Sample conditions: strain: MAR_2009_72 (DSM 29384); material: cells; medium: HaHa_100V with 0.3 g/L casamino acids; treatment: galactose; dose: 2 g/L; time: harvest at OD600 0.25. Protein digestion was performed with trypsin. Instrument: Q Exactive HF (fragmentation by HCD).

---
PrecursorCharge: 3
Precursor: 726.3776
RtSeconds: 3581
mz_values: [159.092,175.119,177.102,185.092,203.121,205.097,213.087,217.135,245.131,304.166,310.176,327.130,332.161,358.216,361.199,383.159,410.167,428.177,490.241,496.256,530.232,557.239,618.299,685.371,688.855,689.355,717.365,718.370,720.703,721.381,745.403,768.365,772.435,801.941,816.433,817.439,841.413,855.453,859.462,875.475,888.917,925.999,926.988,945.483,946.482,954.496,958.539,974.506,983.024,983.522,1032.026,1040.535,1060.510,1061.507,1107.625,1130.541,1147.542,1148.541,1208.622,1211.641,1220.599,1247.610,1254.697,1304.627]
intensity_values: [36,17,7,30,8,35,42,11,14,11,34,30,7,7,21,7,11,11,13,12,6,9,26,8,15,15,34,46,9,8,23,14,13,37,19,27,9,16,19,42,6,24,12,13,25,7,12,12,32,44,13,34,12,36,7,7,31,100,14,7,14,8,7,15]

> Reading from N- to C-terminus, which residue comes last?
It is lysine (K).

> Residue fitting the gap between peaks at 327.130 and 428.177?
The observed gap, 101.047, agrees with the residue mass of threonine (T), 101.048.

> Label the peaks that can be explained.
310.176 y2 +YK, 496.256 y3 +W, 768.365 y6 +GTN, 1220.599 y10, 688.855 y11++ +R, 745.403 y12++ +I, 801.941 y13++ +L, 875.475 y14++ +F, 925.999 y15++ +T, 983.024 y16++ +N, 1040.535 y17++ +D, 213.087 b2 +PD, 327.130 b3 +N, 428.177 b4 +T, 974.506 y16-NH3++, 1032.026 y17-NH3++, 410.167 b4-H2O, 557.239 b5-H2O, 185.092 a2, 720.703 precursor-NH3+++, 159.092 imm W, 689.355 y11++ isotope, 983.522 y16++ isotope

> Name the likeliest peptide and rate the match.
PDNTFLIRPNLQGTNWYK
ID confidence: 99%

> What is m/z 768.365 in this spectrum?
The signal at m/z 768.365 corresponds to y6, namely the last 6 residues (GTNWYK), charge 1+.